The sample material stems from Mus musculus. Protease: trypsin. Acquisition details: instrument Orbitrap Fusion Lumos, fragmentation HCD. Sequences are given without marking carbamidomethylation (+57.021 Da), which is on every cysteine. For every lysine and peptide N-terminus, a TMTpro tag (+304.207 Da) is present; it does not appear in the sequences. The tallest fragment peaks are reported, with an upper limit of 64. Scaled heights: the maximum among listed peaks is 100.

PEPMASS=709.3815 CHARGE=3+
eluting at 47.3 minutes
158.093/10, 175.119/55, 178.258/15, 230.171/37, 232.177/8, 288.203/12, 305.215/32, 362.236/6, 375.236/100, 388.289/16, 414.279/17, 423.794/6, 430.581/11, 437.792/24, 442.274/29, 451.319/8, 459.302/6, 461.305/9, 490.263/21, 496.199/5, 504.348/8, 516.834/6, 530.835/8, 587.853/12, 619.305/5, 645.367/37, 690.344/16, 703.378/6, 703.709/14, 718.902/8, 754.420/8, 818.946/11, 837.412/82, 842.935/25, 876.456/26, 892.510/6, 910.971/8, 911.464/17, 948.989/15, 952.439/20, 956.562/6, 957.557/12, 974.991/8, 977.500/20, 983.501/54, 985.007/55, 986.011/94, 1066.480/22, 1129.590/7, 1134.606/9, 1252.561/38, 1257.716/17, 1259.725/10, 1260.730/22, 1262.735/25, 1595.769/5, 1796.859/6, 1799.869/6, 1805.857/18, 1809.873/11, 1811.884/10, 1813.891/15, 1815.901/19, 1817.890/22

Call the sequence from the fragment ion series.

Precursor at m/z 709.3815 and 3+, hence neutral mass 2125.123 Da.

y fragments, read from the C-terminus, starting with one water and one proton (19.018):
y1 175.119: +156.101 = R
y2 288.203: +113.084 = L/I
y3 375.236: +87.033 = S
y4 490.263: +115.027 = D
y5 619.305: +129.042 = E
y6 690.344: +71.039 = A
y7 837.412: +147.068 = F
y8 952.439: +115.027 = D
y9 1066.480: +114.041 = N
y10 1252.561: +186.081 = W
MH+ minus the last y ion: 873.57 = a gap that fits H + K(+304.21), after taking off the terminal +304.21 (order open)

Result: <gap 873.57>WNDFAEDSLR, incomplete where a mass is shown. L stands for leucine or isoleucine, which have the same mass.

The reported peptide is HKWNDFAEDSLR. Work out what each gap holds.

The gap of 873.57 is [+304.2071]-HK[+304.2071], calculated 873.568.
Peptide mass: 2125.120 Da (calculated).

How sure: confident
Fragment assignments:
m/z 175.119: y1
m/z 288.203: y2
m/z 375.236: y3
m/z 490.263: y4
m/z 619.305: y5
m/z 690.344: y6
m/z 837.412: y7
m/z 952.439: y8
m/z 1066.480: y9
m/z 1252.561: y10
m/z 842.935: y11^2+
m/z 442.274: b1
m/z 437.792: b2^2+
m/z 530.835: b3^2+
m/z 587.853: b4^2+
m/z 645.367: b5^2+
m/z 718.902: b6^2+
m/z 754.420: b7^2+
m/z 818.946: b8^2+
m/z 876.456: b9^2+
m/z 158.093: y1-17
m/z 910.971: b10-18^2+
m/z 911.464: b10-17^2+
m/z 414.279: a1
m/z 703.378: p-18^3+
m/z 703.709: p-17^3+
m/z 305.215: intact tag